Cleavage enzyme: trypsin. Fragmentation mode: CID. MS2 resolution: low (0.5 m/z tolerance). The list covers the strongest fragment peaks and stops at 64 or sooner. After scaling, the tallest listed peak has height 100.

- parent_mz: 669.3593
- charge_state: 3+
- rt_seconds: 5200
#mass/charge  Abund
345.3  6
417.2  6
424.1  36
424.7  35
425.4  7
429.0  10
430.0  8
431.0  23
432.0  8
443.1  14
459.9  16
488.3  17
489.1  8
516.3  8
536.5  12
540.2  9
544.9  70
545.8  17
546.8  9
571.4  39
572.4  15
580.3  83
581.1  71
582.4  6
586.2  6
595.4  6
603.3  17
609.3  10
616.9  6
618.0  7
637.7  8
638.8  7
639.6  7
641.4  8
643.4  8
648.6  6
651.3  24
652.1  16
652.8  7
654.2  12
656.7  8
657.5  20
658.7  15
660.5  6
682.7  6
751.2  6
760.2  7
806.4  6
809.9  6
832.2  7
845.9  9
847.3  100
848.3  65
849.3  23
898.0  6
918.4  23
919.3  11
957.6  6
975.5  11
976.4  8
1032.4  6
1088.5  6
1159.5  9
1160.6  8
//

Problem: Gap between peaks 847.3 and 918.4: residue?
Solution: The gap comes to 71.1. The residue that fits is alanine (A), residue mass 71.0.

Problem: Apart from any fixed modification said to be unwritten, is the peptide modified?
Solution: No, none.

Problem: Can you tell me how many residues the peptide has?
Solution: 20 residues.

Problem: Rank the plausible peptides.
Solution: TTLTAALTMALAPFGNSTPK (99%)

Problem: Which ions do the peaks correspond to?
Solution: {"345.3": "y3", "417.2": "b4", "424.1": "y8^2+", "459.9": "y9^2+", "488.3": "b5 or b10^2+", "516.3": "y10^2+", "544.9": "b11^2+", "571.4": "b12-H2O^2+", "580.3": "b12^2+", "586.2": "y6-NH3", "603.3": "y6", "654.2": "b7-H2O", "845.9": "y17^2+", "847.3": "y8", "848.3": "y8 M+1", "918.4": "y9", "919.3": "y9 M+1", "975.5": "b10", "976.4": "b10 M+1", "1088.5": "b11", "1159.5": "b12", "1160.6": "b12 M+1"}

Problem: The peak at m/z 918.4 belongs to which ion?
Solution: The peak at m/z 918.4 is y9: the last 9 residues (APFGNSTPK), charge 1+.

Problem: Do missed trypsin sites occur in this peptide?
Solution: None.

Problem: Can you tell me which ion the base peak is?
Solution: What appears at m/z 847.3 is y8, namely the last 8 residues (PFGNSTPK), charge 1+.